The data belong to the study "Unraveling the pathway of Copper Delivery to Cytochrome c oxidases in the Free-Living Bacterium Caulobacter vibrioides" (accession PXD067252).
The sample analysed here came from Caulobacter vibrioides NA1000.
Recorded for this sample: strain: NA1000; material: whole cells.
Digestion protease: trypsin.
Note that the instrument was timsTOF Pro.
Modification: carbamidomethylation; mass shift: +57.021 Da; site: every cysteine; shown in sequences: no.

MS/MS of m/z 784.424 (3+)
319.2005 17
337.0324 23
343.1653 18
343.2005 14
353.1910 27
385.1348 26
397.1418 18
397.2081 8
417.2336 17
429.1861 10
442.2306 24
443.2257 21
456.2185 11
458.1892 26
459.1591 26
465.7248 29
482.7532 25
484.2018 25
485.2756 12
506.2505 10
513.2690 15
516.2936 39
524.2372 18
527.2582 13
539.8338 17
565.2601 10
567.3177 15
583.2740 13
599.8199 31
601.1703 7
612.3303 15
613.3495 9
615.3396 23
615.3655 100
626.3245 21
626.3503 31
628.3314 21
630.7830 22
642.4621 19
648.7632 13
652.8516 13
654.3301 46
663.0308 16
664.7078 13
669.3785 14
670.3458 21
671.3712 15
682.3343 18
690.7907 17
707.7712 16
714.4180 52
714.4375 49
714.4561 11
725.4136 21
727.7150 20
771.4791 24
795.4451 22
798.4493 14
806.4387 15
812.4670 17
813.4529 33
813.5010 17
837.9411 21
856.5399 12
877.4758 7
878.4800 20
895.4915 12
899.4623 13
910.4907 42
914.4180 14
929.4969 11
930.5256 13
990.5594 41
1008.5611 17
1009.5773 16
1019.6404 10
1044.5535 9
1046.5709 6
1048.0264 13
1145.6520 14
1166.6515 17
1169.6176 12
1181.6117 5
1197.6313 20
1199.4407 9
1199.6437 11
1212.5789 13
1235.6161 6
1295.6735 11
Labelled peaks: {"internal TLQ": 343.2005, "b4-H2O": 353.1910, "internal PGDD": 385.1348, "b5": 442.2306, "a6": 485.2756, "b6": 513.2690, "y5": 516.2936, "internal PGDDVV": 583.2740, "y6": 615.3655, "b7": 626.3503, "y13-H2O^2": 654.3301, "y7": 714.4180, "b8": 725.4136, "b9": 812.4670, "y8": 813.5010, "b10-H2O": 895.4915, "b11-H2O": 1008.5611, "y21-H2O^2": 1046.5709, "y12": 1197.6313}
Putative peptide: AGIEAALVSTLQPGDDVVVVNAGR
ID confidence: 0.90
Runners-up: none
Share of listed intensity explained: 30%
Backbone bonds with an ion: 10 of 23
Taxon: Caulobacter vibrioides
Observed mass: 2350.250 Da